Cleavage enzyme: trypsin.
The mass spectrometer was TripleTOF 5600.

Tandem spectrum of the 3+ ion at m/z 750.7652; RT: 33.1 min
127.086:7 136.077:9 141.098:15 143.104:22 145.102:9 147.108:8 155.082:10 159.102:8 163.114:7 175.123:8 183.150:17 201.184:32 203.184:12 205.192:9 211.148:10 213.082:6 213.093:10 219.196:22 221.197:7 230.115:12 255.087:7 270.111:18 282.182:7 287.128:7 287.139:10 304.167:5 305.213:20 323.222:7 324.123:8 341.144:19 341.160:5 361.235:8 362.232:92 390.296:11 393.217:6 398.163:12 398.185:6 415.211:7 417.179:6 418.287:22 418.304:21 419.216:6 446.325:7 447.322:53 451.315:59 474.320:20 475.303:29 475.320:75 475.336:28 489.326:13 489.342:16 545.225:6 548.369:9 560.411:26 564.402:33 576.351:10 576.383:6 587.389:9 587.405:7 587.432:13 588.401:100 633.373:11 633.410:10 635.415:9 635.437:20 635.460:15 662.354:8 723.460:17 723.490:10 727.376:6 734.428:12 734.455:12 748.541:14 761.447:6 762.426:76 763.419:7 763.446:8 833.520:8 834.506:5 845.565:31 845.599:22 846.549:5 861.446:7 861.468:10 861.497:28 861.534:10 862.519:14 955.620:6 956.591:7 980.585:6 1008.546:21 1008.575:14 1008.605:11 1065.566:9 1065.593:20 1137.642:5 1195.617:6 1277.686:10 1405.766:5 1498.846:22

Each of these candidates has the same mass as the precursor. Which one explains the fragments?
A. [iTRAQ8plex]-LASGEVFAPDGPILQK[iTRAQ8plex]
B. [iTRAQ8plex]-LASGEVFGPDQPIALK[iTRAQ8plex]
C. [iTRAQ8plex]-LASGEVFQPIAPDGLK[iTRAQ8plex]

[iTRAQ8plex]-LASGEVFGPDQPIALK[iTRAQ8plex] (B).

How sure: secure, 99%
Ions assigned: internal PIA (282.182); internal VFG (304.167); tag ion (305.213); internal PDQ (341.144); a(1) (390.296); internal FGPD (417.179); b(1) (418.304); y(1) (451.315); b(2) (489.342); a(3) (548.369); y(2) (564.402); y(3) (635.437); b(5) (762.426); y(5) (845.565); b(6) (861.497); y(6)-NH3 (956.591); b(7) (1008.575); b(8) (1065.593); b(10) (1277.686)